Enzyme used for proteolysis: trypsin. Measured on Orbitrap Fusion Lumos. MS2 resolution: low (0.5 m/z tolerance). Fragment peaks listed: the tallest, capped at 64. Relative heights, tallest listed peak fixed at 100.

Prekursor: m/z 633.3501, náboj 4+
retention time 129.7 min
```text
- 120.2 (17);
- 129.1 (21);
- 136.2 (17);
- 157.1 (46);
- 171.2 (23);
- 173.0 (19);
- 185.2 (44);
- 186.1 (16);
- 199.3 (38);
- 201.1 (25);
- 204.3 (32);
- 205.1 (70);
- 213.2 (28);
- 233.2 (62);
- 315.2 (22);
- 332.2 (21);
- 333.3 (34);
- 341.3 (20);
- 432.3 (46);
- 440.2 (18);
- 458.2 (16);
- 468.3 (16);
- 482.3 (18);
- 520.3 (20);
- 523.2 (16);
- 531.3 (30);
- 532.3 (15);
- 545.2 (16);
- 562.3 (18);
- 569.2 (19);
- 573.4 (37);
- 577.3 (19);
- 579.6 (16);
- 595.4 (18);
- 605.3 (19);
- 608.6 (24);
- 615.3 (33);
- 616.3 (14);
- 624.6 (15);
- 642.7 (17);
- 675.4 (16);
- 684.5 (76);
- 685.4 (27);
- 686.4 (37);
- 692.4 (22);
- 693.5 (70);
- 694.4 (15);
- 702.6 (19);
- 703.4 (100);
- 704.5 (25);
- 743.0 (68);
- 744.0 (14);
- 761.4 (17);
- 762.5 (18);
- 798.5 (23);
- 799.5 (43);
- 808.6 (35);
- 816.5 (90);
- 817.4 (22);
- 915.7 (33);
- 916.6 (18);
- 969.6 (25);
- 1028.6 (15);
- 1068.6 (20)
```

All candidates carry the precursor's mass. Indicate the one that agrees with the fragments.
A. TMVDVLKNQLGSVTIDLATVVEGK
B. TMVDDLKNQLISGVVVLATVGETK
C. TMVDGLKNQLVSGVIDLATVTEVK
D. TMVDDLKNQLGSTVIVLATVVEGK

Selected: D, TMVDDLKNQLGSTVIVLATVVEGK.

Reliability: 99%
What each peak is:
204.3,y2
333.3,y3
432.3,y4
531.3,y5
703.4,y7
816.5,y8
915.7,y9
1028.6,y10
615.3,y12++
233.2,b2
332.2,b3
562.3,b5
675.4,b6
608.6,b11++
702.6,b13++
808.6,b15++
129.1,y1-H2O
693.5,b13-H2O++
205.1,a2
743.0,b14-H2O++ or y15++
798.5,y8-H2O or y16-H2O++
704.5,y7 iso1
817.4,y8 iso1
916.6,y9 iso1